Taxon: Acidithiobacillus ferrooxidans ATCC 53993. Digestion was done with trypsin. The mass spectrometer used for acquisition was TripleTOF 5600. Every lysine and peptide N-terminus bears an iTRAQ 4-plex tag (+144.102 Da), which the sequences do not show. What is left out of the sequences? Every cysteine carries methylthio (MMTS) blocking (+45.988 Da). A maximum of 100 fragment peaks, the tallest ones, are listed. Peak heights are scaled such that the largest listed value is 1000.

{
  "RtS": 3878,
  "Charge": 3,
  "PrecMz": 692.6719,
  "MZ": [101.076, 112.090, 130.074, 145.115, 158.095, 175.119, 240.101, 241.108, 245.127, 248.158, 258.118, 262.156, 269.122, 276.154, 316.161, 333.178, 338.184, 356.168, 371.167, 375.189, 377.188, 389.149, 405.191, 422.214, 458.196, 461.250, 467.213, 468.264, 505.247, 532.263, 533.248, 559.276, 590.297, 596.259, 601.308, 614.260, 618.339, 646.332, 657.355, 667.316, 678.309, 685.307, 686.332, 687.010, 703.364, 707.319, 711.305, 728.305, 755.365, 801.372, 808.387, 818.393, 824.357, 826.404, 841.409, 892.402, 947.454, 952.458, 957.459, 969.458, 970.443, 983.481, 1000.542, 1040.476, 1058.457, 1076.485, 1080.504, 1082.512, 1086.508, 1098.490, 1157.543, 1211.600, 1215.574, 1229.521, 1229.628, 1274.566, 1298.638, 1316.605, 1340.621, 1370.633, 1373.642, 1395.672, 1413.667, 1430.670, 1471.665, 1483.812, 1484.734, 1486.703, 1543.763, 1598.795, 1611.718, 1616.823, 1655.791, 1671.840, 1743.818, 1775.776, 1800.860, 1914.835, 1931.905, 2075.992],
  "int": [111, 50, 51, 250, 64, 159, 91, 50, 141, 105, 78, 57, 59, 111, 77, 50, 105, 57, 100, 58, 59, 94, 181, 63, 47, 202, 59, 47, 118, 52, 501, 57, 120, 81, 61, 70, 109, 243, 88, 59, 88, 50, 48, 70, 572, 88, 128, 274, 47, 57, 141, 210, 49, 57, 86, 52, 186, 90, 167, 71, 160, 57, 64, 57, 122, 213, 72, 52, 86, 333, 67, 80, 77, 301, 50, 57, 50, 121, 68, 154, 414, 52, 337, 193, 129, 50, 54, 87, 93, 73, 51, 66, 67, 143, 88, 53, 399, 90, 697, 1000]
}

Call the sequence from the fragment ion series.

With m/z 692.6719 and charge 3+, the precursor has a neutral mass of 2074.994 Da.

y series, read from the C-terminus, beginning at water plus a proton (19.018):
y1 175.119: +156.101 = R
y ion 461.250: +286.131 = an unresolved gap
y ion 590.297: +129.047 = E
y ion 703.364: +113.067 = L/I
y ion 818.393: +115.029 = D
y ion 947.454: +129.061 = E
y ion 1076.485: +129.031 = E
y ion 1430.670: +354.185 = an unresolved gap
y ion 1543.763: +113.093 = L/I
y ion 1671.840: +128.077 = Q
Remainder from the last y ion to MH+: 404.16 = an unresolved gap

b series from the N-terminal end, starting value H+ (1.007):
b1 276.154: +275.147 = M with the terminal +144.10
b2 405.191: +129.037 = E
b3 533.248: +128.057 = Q
b4 646.332: +113.084 = L/I
b ion 1000.542: +354.210 = an unresolved gap
b ion 1373.642: +373.100 = an unresolved gap
b ion 1743.818: +370.176 = an unresolved gap
Difference between MH+ less water and the last b ion: 314.17 = an unresolved gap

b 1743.818 plus y 461.250 differs from the neutral mass plus two protons by 128.06 = Q
b 1743.818 plus y 175.119 differs from the neutral mass plus two protons by 158.07 = a gap consistent with A + S, or G + T

These singly charged ions give only part of the sequence: MEQL<354.210>EEDLEQ<158.07>R. Leu and Ile weigh the same, so both are written L.

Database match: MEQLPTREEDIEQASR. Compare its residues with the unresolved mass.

PTR weighs 354.202, for the gap of 354.210.
AS weighs 158.069, for the gap of 158.07.
Whole peptide: calculated 2075.008 Da, measured 2074.994.

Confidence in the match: near certain
Ion assignments: 175.119 is y1, 461.250 is y4, 590.297 is y5, 703.364 is y6, 818.393 is y7, 947.454 is y8, 1076.485 is y9, 667.316 is y11++, 1430.670 is y12, 1543.763 is y13, 1671.840 is y14, 1800.860 is y15, 276.154 is b1, 405.191 is b2, 533.248 is b3, 646.332 is b4, 1000.542 is b7, 1373.642 is b10, 808.387 is b12++, 1743.818 is b13, 158.095 is y1-NH3, 245.127 is y2-NH3, 316.161 is y3-NH3, 801.372 is y7-NH3, 1058.457 is y9-H2O, 1215.574 is y10-NH3, 1316.605 is y11-NH3, 1413.667 is y12-NH3, 678.309 is b10-H2O++, 248.158 is a1, 505.247 is a3, 618.339 is a4, 687.010 is prec-NH3+++